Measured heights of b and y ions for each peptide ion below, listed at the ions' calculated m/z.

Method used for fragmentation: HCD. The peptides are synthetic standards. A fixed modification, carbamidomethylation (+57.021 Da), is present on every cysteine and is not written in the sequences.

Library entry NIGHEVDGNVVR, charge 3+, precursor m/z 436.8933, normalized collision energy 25
175.119	16	y1+
187.132	4	y3++
228.134	9	b2+
244.153	2	y4++
272.664	1	y5++
274.187	42	y2+
276.132	1	b5++
330.177	1	y6++
373.256	25	y3+
383.180	1	b7++
422.215	2	b4+
468.712	1	b9++
487.299	11	y4+
512.762	10	y9++
541.273	100	y10++
544.320	25	y5+
551.257	4	b5+
597.815	15	y11++
650.326	2	b6+
659.347	25	y6+
758.416	14	y7+
765.353	1	b7+
822.374	3	b8+
887.458	22	y8+
936.417	4	b9+

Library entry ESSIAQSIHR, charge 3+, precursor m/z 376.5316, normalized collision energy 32
156.593	4	y2++
175.119	49	y1+
213.135	1	y3++
217.082	2	b2+
256.651	3	y4++
312.178	52	y2+
320.680	4	y5++
356.198	16	y6++
412.741	2	y7++
425.262	18	y3+
512.294	100	y4+
640.353	27	y5+
711.390	54	y6+
824.474	2	y7+

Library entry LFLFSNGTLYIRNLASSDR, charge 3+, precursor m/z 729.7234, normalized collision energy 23
175.119	1	y1+
261.160	55	b2+
374.244	23	b3+
459.741	3	y8++
464.210	1	y4+
516.283	3	y9++
521.312	6	b4+
535.247	4	y5+
597.815	5	y10++
608.344	2	b5+
654.357	4	y11++
704.881	3	y12++
733.392	13	y13++
790.413	17	y14++
826.962	2	b14++
833.929	60	y15++
907.463	89	y16++
964.005	100	y17++
1037.539	7	y18++

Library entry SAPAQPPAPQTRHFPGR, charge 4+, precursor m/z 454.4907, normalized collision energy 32
159.076	14	b2+
165.100	1	y3++
175.119	4	y1+
232.140	4	y2+
238.634	2	y4++
256.129	1	b3+
327.166	2	b4+
329.193	11	y3+
365.865	23	y9+++
385.214	1	y6++
389.544	1	y10+++
421.895	5	y11+++
435.738	6	y7++
454.246	38	y12+++
476.262	3	y4+
499.768	11	y8++
547.615	1	b16+++
548.294	100	y9++
552.278	1	b6+
552.962	1	y15+++
583.812	15	y10++
613.320	3	y5+
632.339	65	y11++
680.865	87	y12++
744.895	4	y13++
769.422	1	y6+
780.413	6	y14++

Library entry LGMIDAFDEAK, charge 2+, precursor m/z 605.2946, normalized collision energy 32
147.113	8	y1+
171.113	19	b2+
218.150	14	y2+
302.153	41	b3+
347.193	11	y3+
415.237	2	b4+
454.722	3	y8++
462.219	15	y4+
520.242	2	y9++
530.264	2	b5+
609.288	18	y5+
680.325	33	y6+
795.352	100	y7+
908.436	52	y8+
1039.476	13	y9+
1096.498	37	y10+

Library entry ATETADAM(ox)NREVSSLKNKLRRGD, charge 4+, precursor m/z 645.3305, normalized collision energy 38
134.045	12	y1+
173.092	96	b2+
302.135	7	b3+
347.167	8	y3+
372.727	7	y6++
403.182	7	b4+
429.749	6	y7++
493.796	7	y8++
503.268	3	y4+
550.338	7	y9++
553.320	9	y14+++
591.334	27	y15+++
593.854	6	y10++
637.370	55	y11++
640.346	15	y16+++
664.025	96	y17+++
686.905	22	y12++
702.367	59	y18+++
726.047	76	y19+++
751.426	25	y13++
759.729	100	y20+++
796.752	32	b21+++
802.743	59	y21+++
815.759	10	b22+++
836.426	10	y22+++

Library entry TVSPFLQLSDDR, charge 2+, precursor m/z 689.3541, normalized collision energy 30
175.119	14	y1+
201.123	67	b2+
288.155	26	b3+
290.146	34	y2+
367.177	1	y6++
405.173	6	y3+
423.719	2	y7++
492.205	33	y4+
497.254	5	y8++
532.277	3	b5+
545.780	100	y9++
589.296	73	y10++
605.289	47	y5+
645.361	2	b6+
733.348	71	y6+
773.419	2	b7+
846.432	58	y7+
993.500	36	y8+
1090.553	97	y9+
1177.585	100	y10+

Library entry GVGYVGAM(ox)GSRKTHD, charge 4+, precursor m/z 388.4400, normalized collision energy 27
134.045	6	y1+
157.097	18	b2+
214.119	4	b3+
271.104	7	y2+
377.182	4	b4+
392.193	12	y11+++
400.704	10	y7++
474.222	14	y8++
509.740	15	y9++
538.251	100	y10++
587.785	75	y11++
800.401	5	y7+

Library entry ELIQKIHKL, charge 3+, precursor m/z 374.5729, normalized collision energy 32
132.102	45	y1+
199.132	6	y3++
243.134	9	b2+
255.674	7	y4++
260.197	77	y2+
319.721	11	y5++
383.750	24	y6++
397.256	100	y3+
440.292	27	y7++
510.340	36	y4+
638.435	51	y5+
766.493	28	y6+

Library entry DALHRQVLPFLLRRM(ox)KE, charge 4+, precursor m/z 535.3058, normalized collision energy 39
148.060	38	y1+
187.071	41	b2+
276.155	9	y2+
297.161	8	b5++
300.155	2	b3+
361.191	74	b6++
402.566	5	y9+++
410.725	47	b7++
437.214	5	b4+
467.267	14	b8++
473.283	5	y11+++
481.284	4	y7++
554.818	13	y8++
568.003	18	y13+++
572.677	3	b14+++
593.315	14	b5+
603.345	100	y9++
613.689	58	y14+++
651.384	44	y15+++
659.887	13	y10++
709.421	6	y11++
721.374	11	b6+
773.450	5	y12++
820.442	13	b7+
933.526	4	b8+

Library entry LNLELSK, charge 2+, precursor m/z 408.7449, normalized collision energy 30
147.113	54	y1+
228.134	54	b2+
234.145	36	y2+
347.229	33	y3+
352.203	18	y6++
476.271	28	y4+
589.356	52	y5+
703.398	100	y6+

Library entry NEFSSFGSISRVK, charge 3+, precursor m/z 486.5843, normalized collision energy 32
147.113	11	y1+
244.093	33	b2+
245.161	1	y4++
246.181	3	y2+
301.703	8	y5++
345.219	9	y6++
373.730	25	y7++
391.161	10	b3+
402.282	6	y3+
447.264	42	y8++
478.193	1	b4+
489.314	66	y4+
490.780	45	y9++
534.296	92	y10++
602.398	32	y5+
607.830	53	y11++
672.351	8	y12++
689.430	32	y6+
746.452	100	y7+
893.520	26	y8+
980.552	22	y9+
1067.584	10	y10+